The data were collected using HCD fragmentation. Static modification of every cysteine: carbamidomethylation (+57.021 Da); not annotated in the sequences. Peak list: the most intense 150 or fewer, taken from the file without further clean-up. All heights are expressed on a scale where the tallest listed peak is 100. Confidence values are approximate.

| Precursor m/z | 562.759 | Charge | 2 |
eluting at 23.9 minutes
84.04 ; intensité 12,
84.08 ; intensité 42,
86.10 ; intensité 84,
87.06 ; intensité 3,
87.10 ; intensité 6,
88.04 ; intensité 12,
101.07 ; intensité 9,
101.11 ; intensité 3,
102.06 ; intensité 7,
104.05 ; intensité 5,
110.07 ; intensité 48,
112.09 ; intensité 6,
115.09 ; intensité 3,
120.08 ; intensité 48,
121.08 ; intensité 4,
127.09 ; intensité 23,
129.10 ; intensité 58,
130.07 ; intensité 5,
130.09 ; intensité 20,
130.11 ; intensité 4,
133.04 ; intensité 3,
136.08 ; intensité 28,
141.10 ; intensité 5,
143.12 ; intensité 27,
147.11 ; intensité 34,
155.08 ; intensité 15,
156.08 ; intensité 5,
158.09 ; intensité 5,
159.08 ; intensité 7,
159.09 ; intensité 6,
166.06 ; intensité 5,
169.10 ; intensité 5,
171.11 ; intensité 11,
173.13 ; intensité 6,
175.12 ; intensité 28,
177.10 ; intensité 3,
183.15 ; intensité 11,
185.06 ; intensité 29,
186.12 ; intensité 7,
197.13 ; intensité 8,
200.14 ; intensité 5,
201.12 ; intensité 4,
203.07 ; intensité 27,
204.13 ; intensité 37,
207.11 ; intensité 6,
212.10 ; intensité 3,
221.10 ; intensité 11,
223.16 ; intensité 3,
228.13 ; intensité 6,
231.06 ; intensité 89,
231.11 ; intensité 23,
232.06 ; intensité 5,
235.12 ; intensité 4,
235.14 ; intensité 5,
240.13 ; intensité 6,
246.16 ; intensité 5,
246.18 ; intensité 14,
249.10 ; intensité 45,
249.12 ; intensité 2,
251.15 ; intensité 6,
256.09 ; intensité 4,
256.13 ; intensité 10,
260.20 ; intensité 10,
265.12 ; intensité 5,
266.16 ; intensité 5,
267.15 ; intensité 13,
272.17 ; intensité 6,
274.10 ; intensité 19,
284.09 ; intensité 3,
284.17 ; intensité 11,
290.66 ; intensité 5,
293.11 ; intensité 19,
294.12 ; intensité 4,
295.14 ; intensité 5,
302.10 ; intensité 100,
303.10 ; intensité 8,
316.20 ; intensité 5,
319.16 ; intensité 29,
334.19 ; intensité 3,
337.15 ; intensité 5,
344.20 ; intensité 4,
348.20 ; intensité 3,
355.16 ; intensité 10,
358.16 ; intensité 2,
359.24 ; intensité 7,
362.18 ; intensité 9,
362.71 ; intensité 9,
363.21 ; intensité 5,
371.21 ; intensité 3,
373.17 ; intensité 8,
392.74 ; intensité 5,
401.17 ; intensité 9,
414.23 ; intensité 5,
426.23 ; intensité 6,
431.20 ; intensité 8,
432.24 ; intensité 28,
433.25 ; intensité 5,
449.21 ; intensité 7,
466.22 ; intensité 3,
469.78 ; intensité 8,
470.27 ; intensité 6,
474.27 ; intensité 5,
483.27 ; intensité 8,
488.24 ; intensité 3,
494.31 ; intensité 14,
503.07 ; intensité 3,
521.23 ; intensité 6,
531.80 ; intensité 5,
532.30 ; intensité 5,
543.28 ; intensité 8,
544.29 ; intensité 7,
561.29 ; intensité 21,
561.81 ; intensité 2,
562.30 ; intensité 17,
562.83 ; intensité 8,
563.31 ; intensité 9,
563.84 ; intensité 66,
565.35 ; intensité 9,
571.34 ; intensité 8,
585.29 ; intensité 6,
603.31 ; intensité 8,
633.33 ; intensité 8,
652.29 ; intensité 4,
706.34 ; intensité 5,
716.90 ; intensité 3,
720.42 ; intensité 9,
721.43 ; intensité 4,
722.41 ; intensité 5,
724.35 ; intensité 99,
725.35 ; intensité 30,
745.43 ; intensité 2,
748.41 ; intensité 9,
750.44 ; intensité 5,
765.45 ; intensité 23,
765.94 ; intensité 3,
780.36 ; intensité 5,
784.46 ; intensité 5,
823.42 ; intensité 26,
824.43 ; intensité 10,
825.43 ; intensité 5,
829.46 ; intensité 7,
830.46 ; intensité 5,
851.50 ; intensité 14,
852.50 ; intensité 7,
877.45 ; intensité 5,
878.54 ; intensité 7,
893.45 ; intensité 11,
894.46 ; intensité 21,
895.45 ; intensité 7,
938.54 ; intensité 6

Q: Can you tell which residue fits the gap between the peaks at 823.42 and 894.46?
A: Gap: 71.04 | Match: alanine (A) | Residue mass: 71.04

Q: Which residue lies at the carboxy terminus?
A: Lysine (K)

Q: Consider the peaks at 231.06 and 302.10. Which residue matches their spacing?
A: Difference 71.04, in line with alanine (A) (residue mass 71.04).

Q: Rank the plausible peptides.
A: DDAVYELDGK
Est. probability: 99%
Other candidates: -

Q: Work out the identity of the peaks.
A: y1 +K = 147.11, y2 +G = 204.13, y3 +D = 319.16, y4 +L = 432.24, y6 +YE = 724.35, y7 +V = 823.42, y8 +A = 894.46, b2 +DD = 231.06, b3 +A = 302.10, b4 +V = 401.17, y1-18 = 129.10, y1-17 = 130.09, y2-18 = 186.12, y4-18 = 414.23, y5-18 = 543.28, y6-18 = 706.34, b3-18 = 284.09, a1 = 88.04, a2 = 203.07, a3 = 274.10, a4 = 373.17, internal AV-28 = 143.12, internal AV = 171.11, internal YE-28 = 265.12, internal YE = 293.11, internal ELD = 358.16, internal YELD = 521.23, imm E-18 = 84.04, imm K-17 = 84.08, imm L/I = 86.10, imm K = 101.11, imm E = 102.06, imm Y = 136.08, imm L/I isotope = 87.10, y1-18 isotope = 130.11, b2 isotope = 232.06, internal YE isotope = 294.12, b3 isotope = 303.10, y4 isotope = 433.25, y6 isotope = 725.35, y7 isotope = 824.43, y7 2nd isotope = 825.43, y8 isotope = 895.45

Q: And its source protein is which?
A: Serine/arginine-rich splicing factor 5 (SRSF5, Q13243), residues 51 to 60.